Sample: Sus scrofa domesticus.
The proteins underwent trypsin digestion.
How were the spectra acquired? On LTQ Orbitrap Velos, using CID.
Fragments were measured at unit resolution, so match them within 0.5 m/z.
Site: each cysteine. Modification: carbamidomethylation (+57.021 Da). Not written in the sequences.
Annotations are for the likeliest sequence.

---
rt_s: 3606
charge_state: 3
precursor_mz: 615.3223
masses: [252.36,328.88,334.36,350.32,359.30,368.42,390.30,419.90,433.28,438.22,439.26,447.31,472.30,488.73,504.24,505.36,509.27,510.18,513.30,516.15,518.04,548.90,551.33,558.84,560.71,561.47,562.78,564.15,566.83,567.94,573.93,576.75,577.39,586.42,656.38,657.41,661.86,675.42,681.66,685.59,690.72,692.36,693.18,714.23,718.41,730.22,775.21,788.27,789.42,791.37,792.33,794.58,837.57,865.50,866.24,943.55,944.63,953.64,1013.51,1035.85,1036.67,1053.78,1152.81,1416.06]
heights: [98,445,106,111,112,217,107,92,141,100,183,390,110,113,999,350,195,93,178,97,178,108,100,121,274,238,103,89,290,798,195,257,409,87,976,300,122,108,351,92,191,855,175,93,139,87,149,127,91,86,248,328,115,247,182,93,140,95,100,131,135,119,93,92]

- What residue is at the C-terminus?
  Arginine (R)

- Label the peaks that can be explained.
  {"504.24": "y5+", "692.36": "y7+", "567.94": "b13-H2O++", "447.31": "y4+", "681.66": "b8+", "505.36": "y5+ iso1", "794.58": "b9+", "576.75": "b13++", "792.33": "b18++", "865.50": "b10+", "368.42": "b5+", "439.26": "b6+", "693.18": "y7+ iso1", "433.28": "b10++", "661.86": "b15-H2O++", "1053.78": "b12+", "675.42": "y7-NH3+", "390.30": "y3+", "1152.81": "b13+", "791.37": "y8+"}

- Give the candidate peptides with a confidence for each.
  AGPAAAELLASTVSTGGQSR
Est. probability: 0.99
Competing matches: -

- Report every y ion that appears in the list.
  y3, y4, y5, y7 and y8.

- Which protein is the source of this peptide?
  Protein MENT (C4H1orf56, A0A8D0XNL4), residues 78 to 97.